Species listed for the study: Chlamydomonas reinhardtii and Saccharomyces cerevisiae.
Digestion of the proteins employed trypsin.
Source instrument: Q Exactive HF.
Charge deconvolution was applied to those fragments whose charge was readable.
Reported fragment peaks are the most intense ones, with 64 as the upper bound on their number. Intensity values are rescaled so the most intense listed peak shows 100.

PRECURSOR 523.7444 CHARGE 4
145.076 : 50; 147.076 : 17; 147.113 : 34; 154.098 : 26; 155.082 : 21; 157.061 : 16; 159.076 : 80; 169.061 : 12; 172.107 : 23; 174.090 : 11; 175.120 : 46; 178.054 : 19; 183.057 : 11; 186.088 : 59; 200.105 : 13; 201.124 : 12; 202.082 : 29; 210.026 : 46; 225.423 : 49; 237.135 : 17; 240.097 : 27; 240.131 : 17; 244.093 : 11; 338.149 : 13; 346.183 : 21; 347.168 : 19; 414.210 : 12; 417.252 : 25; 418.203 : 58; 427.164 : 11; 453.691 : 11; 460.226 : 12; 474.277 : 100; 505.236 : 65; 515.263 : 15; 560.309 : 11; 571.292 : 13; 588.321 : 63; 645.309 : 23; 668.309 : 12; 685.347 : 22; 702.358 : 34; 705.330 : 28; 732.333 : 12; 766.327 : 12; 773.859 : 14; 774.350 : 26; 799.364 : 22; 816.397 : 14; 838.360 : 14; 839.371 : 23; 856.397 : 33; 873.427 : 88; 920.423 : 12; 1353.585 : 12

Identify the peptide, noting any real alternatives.
ASNSSVHSFSSQGNNNGGGRK - 99%

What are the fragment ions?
{"147.113": "y1", "159.076": "b2", "172.107": "y3-NH3^2", "186.088": "int. QG", "202.082": "int. SN", "237.135": "int. VH", "417.252": "y4", "474.277": "y5", "571.292": "y6-NH3", "588.321": "y6", "645.309": "y19^3", "702.358": "y7", "705.330": "y14^2", "773.859": "y15^2", "816.397": "y8", "838.360": "b17^2", "856.397": "y9-NH3", "873.427": "y9"}

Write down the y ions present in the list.
y1, y4, y5, y6, y7, y8, y9, y14, y15 and y19.

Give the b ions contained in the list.
b2 and b17.

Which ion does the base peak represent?
The annotation at m/z 474.277 is y5, which stands for the last 5 residues (GGGRK), charge 1+.

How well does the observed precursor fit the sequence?
Compared with the calculated m/z (523.7442), the error amounts to +0.3 ppm.